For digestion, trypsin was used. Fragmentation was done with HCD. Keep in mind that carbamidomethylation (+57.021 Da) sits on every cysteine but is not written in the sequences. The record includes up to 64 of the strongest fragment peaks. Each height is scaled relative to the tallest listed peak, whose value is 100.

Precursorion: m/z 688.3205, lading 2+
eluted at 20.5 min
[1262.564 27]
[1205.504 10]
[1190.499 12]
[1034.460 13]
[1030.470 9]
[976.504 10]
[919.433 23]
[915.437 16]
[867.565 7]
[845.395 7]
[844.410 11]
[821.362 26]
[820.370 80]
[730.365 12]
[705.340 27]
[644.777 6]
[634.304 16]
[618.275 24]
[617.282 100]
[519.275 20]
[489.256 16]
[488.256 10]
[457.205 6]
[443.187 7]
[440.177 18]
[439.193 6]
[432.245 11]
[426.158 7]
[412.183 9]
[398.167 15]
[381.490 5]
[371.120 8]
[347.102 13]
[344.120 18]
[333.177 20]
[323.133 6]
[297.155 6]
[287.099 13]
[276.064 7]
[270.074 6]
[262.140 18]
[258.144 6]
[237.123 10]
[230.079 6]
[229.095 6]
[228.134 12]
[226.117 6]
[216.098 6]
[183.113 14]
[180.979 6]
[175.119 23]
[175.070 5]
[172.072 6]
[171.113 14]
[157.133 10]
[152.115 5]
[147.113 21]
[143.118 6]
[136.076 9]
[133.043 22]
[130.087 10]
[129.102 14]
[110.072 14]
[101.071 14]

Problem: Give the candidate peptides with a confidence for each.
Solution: IGGNDVDADSVADK (99%)

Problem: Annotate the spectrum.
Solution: 147.113 [y1]; 262.140 [y2]; 333.177 [y3]; 432.245 [y4]; 519.275 [y5]; 634.304 [y6]; 705.340 [y7]; 820.370 [y8]; 919.433 [y9]; 1034.460 [y10]; 1262.564 [y13]; 171.113 [b2]; 228.134 [b3]; 457.205 [b5]; 129.102 [y1-H2O]; 130.087 [y1-NH3]; 617.282 [y6-NH3]; 439.193 [b5-H2O]; 440.177 [b5-NH3]; 143.118 [a2]; 172.072 [internal GN]; 229.095 [internal GGN]; 230.079 [internal ND]; 258.144 [internal SVA]; 287.099 [internal GND]; 344.120 [internal GGND]